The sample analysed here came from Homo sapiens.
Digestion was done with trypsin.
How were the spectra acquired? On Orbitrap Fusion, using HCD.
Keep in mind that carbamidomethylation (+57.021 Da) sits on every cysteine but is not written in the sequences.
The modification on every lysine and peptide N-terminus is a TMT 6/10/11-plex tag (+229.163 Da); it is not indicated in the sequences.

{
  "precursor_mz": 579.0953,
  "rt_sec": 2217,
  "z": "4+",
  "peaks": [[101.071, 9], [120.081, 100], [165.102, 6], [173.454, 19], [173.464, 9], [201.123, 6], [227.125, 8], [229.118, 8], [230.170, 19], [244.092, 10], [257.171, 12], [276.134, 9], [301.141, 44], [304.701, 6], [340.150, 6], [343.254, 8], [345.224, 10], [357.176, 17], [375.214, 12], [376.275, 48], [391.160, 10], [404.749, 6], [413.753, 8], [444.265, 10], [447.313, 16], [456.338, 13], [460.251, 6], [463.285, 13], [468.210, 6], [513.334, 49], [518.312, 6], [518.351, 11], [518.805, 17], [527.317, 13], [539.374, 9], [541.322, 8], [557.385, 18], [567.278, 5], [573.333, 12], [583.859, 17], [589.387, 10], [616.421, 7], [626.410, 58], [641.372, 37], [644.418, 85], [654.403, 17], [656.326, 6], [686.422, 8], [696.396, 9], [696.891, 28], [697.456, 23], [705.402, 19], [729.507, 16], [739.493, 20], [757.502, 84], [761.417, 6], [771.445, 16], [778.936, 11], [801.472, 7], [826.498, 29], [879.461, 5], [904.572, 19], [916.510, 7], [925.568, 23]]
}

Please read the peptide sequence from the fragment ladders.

Neutral precursor mass: 2312.352 Da, from m/z 579.0953 at charge 4+.

y series read C-terminus first; origin at water plus a proton (19.018):
y1 376.275: +357.257 = K(+229.16)
y2 513.334: +137.059 = H
y4 697.456: +184.122 = perhaps A + L/I (order unknown)
y5 826.498: +129.042 = E
y6 925.568: +99.070 = V
End of the y ladder to MH+: 1387.79 = residues not identified by this step

Beginning at a proton (1.007), read the b ions from the N-terminus:
b1 343.254: +342.247 = L/I with the terminal +229.16
b2 456.338: +113.084 = L/I
b3 557.385: +101.047 = T
b4 644.418: +87.033 = S
b5 757.502: +113.084 = L/I
b6 904.572: +147.070 = F

Between the cleavages of b 904.572 and y 925.568, by the precursor mass: 484.23 = residues not identified by this step

Reading, N- to C-terminus: LLTSLF[484.23 Da]VE[184.122 Da]HK (unresolved stretches are given as masses). Each L may be isoleucine.

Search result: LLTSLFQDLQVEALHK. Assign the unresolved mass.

- QDLQ: calculated 484.228, observed 484.23
- AL: calculated 184.121, observed 184.122
Calculated mass 2312.351 Da; observed 2312.352 Da.

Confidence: 99%
Matched peaks:
imm(Q)	101.071
imm(F)	120.081
int. SL	201.123
int. DL	229.118
intact tag	230.170
int. QD	244.092
y(2)^2	257.171
int. FQ	276.134
b(1)	343.254
int. QDL	357.176
y(1)	376.275
int. FQD	391.160
y(5)-H2O^2	404.749
y(5)^2	413.753
b(2)	456.338
y(6)^2	463.285
y(2)	513.334
y(7)-H2O^2	518.312
y(7)-NH3^2	518.805
y(7)^2	527.317
b(3)-H2O	539.374
b(3)	557.385
y(8)^2	583.859
a(4)	616.421
y(9)^2	641.372
b(4)	644.418
y(10)-H2O^2	696.396
y(10)-NH3^2	696.891
y(4)	697.456
y(10)^2	705.402
a(5)	729.507
b(5)-H2O	739.493
b(5)	757.502
y(11)^2	778.936
y(5)	826.498
b(6)	904.572
y(6)	925.568